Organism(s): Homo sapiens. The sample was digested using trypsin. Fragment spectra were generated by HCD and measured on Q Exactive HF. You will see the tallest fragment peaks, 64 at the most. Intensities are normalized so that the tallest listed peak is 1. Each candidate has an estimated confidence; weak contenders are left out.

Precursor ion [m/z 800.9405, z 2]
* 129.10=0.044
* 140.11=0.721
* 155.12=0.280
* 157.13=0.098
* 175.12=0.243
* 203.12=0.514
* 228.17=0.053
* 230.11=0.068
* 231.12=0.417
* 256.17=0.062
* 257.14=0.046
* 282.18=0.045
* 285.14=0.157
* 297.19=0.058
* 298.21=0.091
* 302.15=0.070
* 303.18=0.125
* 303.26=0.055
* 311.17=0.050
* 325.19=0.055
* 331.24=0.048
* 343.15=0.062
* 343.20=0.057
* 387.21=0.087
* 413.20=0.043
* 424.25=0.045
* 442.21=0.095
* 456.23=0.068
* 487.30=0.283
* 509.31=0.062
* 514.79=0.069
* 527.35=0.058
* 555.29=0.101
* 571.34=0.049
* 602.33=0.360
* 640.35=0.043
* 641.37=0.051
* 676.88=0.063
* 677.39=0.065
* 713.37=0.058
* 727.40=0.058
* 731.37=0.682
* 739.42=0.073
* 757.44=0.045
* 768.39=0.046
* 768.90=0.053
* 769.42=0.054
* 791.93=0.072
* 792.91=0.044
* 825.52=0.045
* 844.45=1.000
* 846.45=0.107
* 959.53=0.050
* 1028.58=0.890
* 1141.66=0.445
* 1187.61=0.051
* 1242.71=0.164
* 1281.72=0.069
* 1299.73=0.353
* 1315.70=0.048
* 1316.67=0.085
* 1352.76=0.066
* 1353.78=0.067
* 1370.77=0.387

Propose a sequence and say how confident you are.
* VMAGTLK[Propionyl]LEDK[Propionyl]QR, probable

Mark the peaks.
y1 175.12, y2 303.18, y3 487.30, y4 602.33, y5 731.37, y6 844.45, y7 1028.58, y7^2 514.79, y8 1141.66, y8^2 571.34, y9 1242.71, y10 1299.73, y11 1370.77, b2 231.12, b3 302.15, b7 757.44, y10-H2O 1281.72, y10-H2O^2 641.37, y11-H2O 1352.76, y11-H2O^2 676.88, b5-H2O 442.21, b6-H2O 555.29, b7-H2O 739.42, a2 203.12, p-H2O^2 791.93, int(AGT) 230.11, int(LK[Propionyl]) 298.21, int(AGTL) 343.20, y11-H2O^2+i 677.39

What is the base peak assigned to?
The signal at m/z 844.45 is annotated y6: the last 6 residues (LEDKQR), charge 1+.